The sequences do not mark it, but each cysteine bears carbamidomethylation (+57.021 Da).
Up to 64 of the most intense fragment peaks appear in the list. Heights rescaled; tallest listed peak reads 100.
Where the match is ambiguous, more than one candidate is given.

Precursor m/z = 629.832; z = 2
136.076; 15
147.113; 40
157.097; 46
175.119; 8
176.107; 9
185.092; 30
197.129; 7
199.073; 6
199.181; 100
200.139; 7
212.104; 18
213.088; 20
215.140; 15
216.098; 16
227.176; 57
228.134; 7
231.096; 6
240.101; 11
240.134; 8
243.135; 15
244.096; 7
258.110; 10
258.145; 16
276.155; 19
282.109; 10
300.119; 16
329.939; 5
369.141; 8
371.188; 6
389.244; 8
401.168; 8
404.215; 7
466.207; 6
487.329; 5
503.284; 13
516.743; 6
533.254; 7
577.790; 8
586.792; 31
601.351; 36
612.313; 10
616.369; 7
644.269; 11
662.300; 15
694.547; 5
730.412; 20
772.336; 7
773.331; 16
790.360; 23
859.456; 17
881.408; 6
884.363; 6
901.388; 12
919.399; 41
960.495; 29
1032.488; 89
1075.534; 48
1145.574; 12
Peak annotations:
| m/z | ion |
|---|---|
| 147.11 | y(1) +K |
| 276.16 | y(2) +E |
| 404.22 | y(3) +Q |
| 533.25 | y(4) +E |
| 662.30 | y(5) +E |
| 790.36 | y(6) +Q |
| 919.40 | y(7) +E |
| 1032.49 | y(8) +L |
| 516.74 | y(8)^2+ |
| 1145.57 | y(9) +I |
| 227.18 | b(2) +II |
| 258.15 | y(2)-H2O |
| 773.33 | y(6)-NH3 |
| 901.39 | y(7)-H2O |
| 199.18 | a(2) |
| 215.14 | int. LE-CO |
| 243.14 | int. LE |
| 258.11 | int. EQ |
Suggested sequence: IILEQEEQEK, probability 99%
Mods: none | Calculated mass: 1257.6452 Da | Bonds covered: 9 of 9 | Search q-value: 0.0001 | Precursor neutral mass: 1257.649 Da | Residues whose order the peaks leave open: none
Probable second peptide in the scan: SPDTENLNLEK [z=2] - b(2) 185.09, b(3) 300.12, b(4) 401.17, y(4) 503.28, y(5) 616.37, y(6) 730.41, y(7) 859.46, y(8) 960.50, y(9) 1075.53

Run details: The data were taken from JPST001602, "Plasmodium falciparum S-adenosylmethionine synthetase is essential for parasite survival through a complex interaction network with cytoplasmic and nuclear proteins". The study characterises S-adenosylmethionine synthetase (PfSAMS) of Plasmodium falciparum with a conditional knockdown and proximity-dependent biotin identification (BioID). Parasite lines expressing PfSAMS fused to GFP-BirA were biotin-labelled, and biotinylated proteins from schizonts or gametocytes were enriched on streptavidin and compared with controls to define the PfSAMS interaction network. Sample conditions: organism: Plasmodium falciparum; strain: NF54; extract: streptavidin pull-down of biotinylated proteins; method: nanoLC-MS/MS Orbitrap Exploris 480 DDA positive mode. The proteins underwent trypsin digestion. Acquired with HCD fragmentation.